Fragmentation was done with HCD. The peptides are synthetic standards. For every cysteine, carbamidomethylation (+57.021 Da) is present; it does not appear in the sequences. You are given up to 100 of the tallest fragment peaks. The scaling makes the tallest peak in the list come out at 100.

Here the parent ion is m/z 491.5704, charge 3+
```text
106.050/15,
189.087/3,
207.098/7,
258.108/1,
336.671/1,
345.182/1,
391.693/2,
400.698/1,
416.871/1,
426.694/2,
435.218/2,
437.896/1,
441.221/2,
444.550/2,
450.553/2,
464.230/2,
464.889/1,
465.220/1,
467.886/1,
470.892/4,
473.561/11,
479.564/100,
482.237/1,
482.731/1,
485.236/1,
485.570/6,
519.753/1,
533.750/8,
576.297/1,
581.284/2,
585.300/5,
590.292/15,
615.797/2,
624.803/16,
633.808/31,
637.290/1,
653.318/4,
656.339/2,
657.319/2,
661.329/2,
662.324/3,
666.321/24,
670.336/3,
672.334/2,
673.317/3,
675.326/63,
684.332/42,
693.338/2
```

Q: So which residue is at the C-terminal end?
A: S, serine.

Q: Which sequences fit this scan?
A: ERIADSQEHISTS (0.99)

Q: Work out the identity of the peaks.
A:
- b(12)-H2O^2, 675.326
- b(12)^2, 684.332
- b(11)^2, 633.808
- b(11)-H2O^2, 624.803
- y(1), 106.050
- b(10)^2, 590.292
- b(9)^2, 533.750
- y(2), 207.098
- precursor-H2O^3, 485.570
- b(5), 585.300
- y(6), 673.317
- y(2)-H2O, 189.087
- b(10)-H2O^2, 581.284
- b(6), 672.334
- b(7)-H2O^2, 391.693
- QE internal, 258.108
- b(8)^2, 465.220
- b(7)^2, 400.698
- b(6)^2, 336.671

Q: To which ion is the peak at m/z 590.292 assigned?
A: The ion b(10)^2 gives the peak at m/z 590.292; it corresponds to the first 10 residues (ERIADSQEHI), charge 2+.

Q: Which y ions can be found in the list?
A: y1, y2 and y6.

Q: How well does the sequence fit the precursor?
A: That is an error of -0.6 ppm, since the calculated m/z is 491.5707.

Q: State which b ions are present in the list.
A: b5, b6, b7, b8, b9, b10, b11 and b12.